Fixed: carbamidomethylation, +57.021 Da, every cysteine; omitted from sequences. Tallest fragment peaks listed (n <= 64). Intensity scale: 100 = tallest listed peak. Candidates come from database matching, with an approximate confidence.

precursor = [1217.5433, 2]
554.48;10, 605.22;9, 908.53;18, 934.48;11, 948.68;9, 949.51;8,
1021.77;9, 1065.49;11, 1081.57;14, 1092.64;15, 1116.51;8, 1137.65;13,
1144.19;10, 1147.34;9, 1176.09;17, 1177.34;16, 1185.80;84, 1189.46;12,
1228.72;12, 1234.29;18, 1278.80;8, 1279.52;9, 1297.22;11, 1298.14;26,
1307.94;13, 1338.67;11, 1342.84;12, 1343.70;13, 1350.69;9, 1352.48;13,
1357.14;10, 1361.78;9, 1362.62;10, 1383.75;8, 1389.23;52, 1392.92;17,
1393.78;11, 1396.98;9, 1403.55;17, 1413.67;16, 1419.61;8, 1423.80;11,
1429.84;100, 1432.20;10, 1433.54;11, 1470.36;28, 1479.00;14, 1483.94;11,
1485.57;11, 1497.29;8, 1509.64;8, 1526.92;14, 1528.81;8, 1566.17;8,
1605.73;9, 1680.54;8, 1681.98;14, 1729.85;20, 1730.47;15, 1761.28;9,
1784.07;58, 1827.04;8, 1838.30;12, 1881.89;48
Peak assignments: 934.48 (y8), 1081.57 (y9 +F), 1342.84 (y11 +M[Oxidation]N), 1413.67 (y12 +A), 1526.92 (y13 +L), 908.53 (b7), 1021.77 (b8 +L), 1092.64 (b9 +A), 1509.64 (y13-NH3)
Candidate: HYYESEVLAM[Oxidation]NFQDWATASR
Confidence in the match: strong
PTMs: oxidation on M10; Precursor mass error: +1.0 ppm; Explained intensity: 11%; Cleavages seen: 5 of 19; Taxon: Homo sapiens; Neutral mass: 2433.072 Da; Stretches of unproven order: H1-V7, M10-N11, Q13-R20

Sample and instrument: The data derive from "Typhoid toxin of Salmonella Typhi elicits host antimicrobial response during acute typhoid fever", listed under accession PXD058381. The sample was sourced from Homo sapiens. Plasma immunodepleted of 14 abundant proteins (MARS-14), acetone precipitated, S-Trap trypsin digestion; nanoLC (125 min gradient, C18) on Orbitrap Elite, label-free quantification with MaxQuant. Experimental condition: material: blood plasma, immunodepleted of 14 abundant proteins. The peptides come from proteins digested with trypsin. Instrument used: LTQ Orbitrap Elite. Fragmentation used: CID. Fragment masses are of low resolution, good to about 0.5 m/z.